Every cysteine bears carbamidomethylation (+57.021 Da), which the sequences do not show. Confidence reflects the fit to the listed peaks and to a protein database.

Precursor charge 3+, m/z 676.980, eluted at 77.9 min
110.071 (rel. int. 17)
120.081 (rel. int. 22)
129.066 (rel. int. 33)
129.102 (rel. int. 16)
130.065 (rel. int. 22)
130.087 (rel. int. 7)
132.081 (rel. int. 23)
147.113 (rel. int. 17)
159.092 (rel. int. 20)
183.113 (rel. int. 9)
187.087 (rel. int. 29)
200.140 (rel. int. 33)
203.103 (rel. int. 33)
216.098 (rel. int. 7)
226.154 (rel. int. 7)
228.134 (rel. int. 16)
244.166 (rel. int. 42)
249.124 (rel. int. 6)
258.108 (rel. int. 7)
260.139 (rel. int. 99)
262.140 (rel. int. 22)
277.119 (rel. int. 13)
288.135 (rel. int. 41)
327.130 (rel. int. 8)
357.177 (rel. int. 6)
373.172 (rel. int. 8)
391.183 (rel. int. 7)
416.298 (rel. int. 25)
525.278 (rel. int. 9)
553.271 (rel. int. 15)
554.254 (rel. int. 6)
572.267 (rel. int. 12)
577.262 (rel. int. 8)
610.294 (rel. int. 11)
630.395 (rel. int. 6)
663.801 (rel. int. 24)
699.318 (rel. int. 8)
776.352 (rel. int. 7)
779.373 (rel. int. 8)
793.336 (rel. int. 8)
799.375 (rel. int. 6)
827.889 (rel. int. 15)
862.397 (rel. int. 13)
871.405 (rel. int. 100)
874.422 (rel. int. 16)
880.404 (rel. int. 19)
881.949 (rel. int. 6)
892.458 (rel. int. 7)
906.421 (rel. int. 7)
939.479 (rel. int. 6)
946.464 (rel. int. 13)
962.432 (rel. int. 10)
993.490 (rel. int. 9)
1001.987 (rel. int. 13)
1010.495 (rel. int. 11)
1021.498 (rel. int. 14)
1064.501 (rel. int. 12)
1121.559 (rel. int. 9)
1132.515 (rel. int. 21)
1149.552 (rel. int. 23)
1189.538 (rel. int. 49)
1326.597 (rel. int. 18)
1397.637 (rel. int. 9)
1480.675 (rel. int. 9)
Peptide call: TWSGSIAHGPELDTWEDK
Confidence: confident
Mods: none
Chemical formula: C90H129N23O31
Calculated monoisotopic mass: 2027.9225 Da
Intensity explained: 50%
Protein's organism: Mus musculus
Residues whose order the peaks leave open: T1-W2, S5-I6, P10-E11, D13-T14
Identified fragments:
147.113: y1
262.140: y2
391.183: y3
577.262: y4
793.336: y6
906.421: y7
1132.515: y9
1189.538: y10
1326.597: y11
663.801: y11^2
1397.637: y12
699.318: y12^2
799.375: y14^2
827.889: y15^2
871.405: y16^2
288.135: b2
129.102: y1-H2O
130.087: y1-NH3
373.172: y3-H2O
187.087: y3-H2O^2
862.397: y16-H2O^2
260.139: a2
110.071: imm(H)
159.092: imm(W)

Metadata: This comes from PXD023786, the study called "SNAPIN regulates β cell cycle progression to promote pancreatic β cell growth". The sample was prepared from Mus musculus. Proteolysis: trypsin. The mass spectrometer used was Orbitrap Fusion Lumos, with HCD as the fragmentation method.